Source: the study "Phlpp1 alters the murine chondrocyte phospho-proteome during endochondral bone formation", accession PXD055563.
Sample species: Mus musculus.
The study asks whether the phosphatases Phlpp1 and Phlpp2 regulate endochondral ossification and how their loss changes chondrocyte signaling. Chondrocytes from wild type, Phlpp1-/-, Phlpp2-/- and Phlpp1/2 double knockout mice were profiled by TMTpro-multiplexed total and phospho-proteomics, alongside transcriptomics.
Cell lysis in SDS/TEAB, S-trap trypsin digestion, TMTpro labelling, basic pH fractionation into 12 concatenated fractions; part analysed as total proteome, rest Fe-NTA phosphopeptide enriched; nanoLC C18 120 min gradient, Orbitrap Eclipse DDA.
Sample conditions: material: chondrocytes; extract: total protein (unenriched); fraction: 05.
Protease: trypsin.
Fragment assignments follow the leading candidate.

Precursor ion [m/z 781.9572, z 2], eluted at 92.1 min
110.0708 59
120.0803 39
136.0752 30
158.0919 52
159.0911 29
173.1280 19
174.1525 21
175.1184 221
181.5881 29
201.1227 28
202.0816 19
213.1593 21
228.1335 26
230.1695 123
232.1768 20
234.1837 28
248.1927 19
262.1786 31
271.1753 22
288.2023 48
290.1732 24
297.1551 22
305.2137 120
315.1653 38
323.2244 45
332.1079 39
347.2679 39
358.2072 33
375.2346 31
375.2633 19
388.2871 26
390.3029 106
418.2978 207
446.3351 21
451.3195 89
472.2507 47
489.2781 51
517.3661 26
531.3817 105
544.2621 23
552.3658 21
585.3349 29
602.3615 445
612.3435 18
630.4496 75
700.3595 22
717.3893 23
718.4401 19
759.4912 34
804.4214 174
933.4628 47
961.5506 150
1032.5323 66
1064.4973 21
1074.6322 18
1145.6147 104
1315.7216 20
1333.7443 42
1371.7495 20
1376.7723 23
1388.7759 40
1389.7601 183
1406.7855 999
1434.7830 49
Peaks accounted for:
- 158.0919: y1-NH3
- 173.1280: int(SI-CO)
- 175.1184: y1
- 201.1227: int(SI)
- 202.0816: int(NS)
- 213.1593: int(LV)
- 228.1335: int(IN)
- 271.1753: y2-NH3
- 288.2023: y2
- 297.1551: int(INS-H2O)
- 305.2137: tag ion
- 315.1653: int(INS)
- 332.1079: int(ESD)
- 358.2072: y3-NH3
- 375.2346: y3
- 390.3029: a1
- 418.2978: b1
- 472.2507: y4-NH3
- 489.2781: y4
- 531.3817: b2
- 585.3349: y5-NH3
- 602.3615: y5
- 630.4496: b3
- 700.3595: y6-NH3
- 717.3893: y6
- 759.4912: b4
- 804.4214: y7
- 933.4628: y8
- 961.5506: b6
- 1032.5323: y9
- 1074.6322: b7
- 1145.6147: y10
Proposed peptide: (+304.21)-LLVESDINSIR (high)
Mods: a TMTpro tag on the N-terminus
Molecular formula: C62[13C]7H120N16[15N]2O22
Precursor mass error: -0.1 ppm
Intensity explained: 53%
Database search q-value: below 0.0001
Observed mass: 1561.900 Da